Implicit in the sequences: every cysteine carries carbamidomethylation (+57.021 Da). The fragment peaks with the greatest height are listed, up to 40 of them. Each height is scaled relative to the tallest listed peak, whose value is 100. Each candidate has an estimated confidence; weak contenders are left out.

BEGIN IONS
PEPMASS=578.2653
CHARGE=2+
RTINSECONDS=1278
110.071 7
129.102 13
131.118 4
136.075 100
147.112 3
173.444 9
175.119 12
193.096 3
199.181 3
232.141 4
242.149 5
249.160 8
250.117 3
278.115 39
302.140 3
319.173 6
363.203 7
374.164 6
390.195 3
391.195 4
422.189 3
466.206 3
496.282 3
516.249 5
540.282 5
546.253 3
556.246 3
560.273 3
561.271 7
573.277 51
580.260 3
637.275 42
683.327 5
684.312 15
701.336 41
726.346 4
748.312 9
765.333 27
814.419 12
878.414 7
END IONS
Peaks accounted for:
ion	m/z
y1 +R	175.119
y2 +G	232.141
y3 +S	319.173
y4 +M[+15.9949]	466.206
y5 +N	580.260
y6 +G	637.275
y7 +Q	765.333
y8 +L	878.414
b3 +GGY	278.115
b4 +L	391.195
y6-CH4SO	573.277
y7-CH4SO	701.336
y7-NH3	748.312
y7-H2O^2	374.164
y8-CH4SO	814.419
a3	250.117
a4	363.203
int. LQ	242.149
Imm-Y	136.075
Match: GGYLQGNM[+15.9949]SGR
Probability: 99%
Monoisotopic mass: 1154.5139 Da
Error: +1.9 ppm
Backbone bonds with an ion: 8 of 10
Source protein: Cystine/glutamate transporter (Slc7a11, Q9WTR6)
Taxon: Mus musculus
Order not fixed by the main ion series: G1-Y3

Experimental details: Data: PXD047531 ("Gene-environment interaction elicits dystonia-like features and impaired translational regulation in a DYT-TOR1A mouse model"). The sample material stems from Mus musculus. The study tests whether a peripheral nerve crush injury triggers dystonia-like movement in mice carrying the DYT-TOR1A knock-in mutation, compared with wild-type mice. Cortex, striatum and cerebellum from injured and naive animals were profiled by proteomics as part of a multi-omic analysis. The sample: material: cerebral cortex; treatment: naive (no nerve injury); fraction: 5. Digestion was done with trypsin. Instrument used: Orbitrap Fusion. Fragmentation used: HCD.